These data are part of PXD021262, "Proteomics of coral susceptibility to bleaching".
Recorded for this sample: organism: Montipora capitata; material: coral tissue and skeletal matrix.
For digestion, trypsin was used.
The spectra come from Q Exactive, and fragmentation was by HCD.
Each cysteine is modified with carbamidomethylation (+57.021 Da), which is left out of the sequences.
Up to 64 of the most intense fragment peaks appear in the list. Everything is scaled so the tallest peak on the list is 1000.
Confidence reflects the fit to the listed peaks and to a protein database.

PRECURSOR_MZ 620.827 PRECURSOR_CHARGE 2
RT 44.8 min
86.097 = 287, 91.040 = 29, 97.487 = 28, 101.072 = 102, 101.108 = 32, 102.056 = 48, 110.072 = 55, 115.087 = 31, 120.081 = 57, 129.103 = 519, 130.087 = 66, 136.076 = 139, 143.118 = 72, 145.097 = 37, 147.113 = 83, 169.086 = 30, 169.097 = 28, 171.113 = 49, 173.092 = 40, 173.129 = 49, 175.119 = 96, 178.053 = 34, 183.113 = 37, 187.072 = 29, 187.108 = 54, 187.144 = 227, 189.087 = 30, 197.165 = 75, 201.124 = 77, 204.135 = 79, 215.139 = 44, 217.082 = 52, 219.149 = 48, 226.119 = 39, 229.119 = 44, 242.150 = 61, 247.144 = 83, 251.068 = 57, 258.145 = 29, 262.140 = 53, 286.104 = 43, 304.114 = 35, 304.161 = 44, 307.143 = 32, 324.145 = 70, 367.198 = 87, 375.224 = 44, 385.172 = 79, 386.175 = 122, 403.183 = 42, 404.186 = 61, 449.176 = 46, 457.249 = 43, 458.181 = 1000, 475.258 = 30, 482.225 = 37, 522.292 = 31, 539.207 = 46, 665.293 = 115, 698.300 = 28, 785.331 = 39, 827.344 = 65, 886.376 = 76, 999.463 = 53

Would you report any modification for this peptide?
No, there is none to report.

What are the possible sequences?
KLLTSSEDYGK - very high, 99%

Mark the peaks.
* 147.113 = y1+
* 204.135 = y2+
* 367.198 = y3+
* 482.225 = y4+
* 698.300 = y6+
* 785.331 = y7+
* 886.376 = y8+
* 999.463 = y9+
* 129.103 = y1-H2O+
* 130.087 = y1-NH3+
* 187.108 = y2-NH3+
* 101.108 = a1+
* 286.104 = SSE-H2O internal
* 304.114 = SSE internal
* 86.097 = immonium L/I
* 102.056 = immonium E
* 136.076 = immonium Y

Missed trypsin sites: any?
1, C-terminal to K1.

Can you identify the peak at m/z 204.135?
The ion observed at m/z 204.135 is y2+. It represents the last 2 residues (GK), charge 1+.